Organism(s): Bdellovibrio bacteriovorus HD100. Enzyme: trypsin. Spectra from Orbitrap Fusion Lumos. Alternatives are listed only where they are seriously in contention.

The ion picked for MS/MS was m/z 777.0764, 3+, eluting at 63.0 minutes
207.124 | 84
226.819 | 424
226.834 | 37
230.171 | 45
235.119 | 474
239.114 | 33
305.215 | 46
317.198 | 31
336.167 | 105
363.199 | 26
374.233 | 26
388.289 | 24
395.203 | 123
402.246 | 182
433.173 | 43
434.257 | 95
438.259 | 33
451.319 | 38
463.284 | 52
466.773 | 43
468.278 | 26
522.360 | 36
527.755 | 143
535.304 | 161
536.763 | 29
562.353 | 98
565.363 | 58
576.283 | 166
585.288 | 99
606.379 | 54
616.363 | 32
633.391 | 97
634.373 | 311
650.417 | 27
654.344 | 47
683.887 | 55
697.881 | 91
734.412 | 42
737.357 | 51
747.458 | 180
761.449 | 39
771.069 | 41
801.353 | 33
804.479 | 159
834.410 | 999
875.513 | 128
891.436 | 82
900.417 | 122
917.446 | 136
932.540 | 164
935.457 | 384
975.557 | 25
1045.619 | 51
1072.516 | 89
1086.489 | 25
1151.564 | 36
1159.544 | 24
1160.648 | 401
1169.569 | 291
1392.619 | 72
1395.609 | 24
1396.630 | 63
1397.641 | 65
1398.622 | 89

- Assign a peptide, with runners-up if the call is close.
  [+304.2071]-ETVLGAGLDPHTPGYDVQR (confidence 99%)

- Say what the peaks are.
  834.410  y_7
235.119  internal PH
1160.648  b_9
935.457  y_8
634.373  b_3
1169.569  y_10
402.246  y_3
747.458  b_4
576.283  y_10-H2O^2
932.540  b_7
535.304  b_2
804.479  b_5
527.755  y_9-H2O^2
917.446  y_8-H2O
875.513  b_6
336.167  internal PHT
585.288  y_10^2
434.257  b_1
697.881  b_11^2
1072.516  y_9
207.124  internal PH-CO
606.379  a_3
1045.619  b_8
737.357  y_6
305.215  cleaved tag
433.173  internal PGYD
771.069  parent-H2O^3
1151.564  y_10-H2O
239.114  internal HT
616.363  b_3-H2O
536.763  y_9^2
Probable co-eluting peptide: [+304.2071]-YADVGSFDYGR (2+, m/z 777.38): y_3 395.203, b_3 654.344, y_7 801.353, y_8 900.417, y_10 1086.489